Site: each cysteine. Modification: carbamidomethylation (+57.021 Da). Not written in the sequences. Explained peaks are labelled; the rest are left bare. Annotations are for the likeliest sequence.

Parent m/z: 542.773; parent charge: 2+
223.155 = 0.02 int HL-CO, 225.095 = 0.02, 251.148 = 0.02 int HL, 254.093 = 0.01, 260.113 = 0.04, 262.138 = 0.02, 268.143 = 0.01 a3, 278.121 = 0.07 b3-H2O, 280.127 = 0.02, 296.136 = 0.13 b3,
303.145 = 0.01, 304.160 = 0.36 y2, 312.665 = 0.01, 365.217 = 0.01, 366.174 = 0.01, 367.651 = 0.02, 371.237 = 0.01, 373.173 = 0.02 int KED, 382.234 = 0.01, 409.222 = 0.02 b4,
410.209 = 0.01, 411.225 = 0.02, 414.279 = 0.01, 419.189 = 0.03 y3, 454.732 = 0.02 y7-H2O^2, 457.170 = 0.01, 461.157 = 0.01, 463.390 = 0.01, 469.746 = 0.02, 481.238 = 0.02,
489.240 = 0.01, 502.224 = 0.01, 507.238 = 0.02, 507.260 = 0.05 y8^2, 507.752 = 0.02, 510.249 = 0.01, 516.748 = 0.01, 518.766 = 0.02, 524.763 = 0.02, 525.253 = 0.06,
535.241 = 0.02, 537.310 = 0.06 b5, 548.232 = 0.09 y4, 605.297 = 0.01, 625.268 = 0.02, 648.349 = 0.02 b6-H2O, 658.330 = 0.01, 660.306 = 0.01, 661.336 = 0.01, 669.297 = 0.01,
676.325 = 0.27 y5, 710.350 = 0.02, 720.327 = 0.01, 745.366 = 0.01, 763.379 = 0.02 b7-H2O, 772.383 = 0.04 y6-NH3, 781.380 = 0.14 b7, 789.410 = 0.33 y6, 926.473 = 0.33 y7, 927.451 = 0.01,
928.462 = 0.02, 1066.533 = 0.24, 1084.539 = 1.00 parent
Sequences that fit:
* ASHLKEDER (almost certain, 99%)
Molecular formula: C44H73N15O17; Bonds covered: 7 of 8; Protein: Histidine ammonia-lyase (hutH, B8H2S1); Precursor neutral mass: 1083.531 Da; Order not shown by the fragments: E8-R9

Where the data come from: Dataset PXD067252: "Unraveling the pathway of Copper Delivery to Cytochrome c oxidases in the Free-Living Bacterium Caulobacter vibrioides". Source species: Caulobacter vibrioides NA1000. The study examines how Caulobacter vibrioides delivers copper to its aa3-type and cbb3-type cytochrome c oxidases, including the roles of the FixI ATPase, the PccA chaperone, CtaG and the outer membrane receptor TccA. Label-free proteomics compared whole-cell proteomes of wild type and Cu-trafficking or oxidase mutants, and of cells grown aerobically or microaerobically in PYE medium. Conditions of this sample: strain: NA1000; material: whole cells. The proteins had been digested by trypsin. Instrument for these spectra: timsTOF Pro.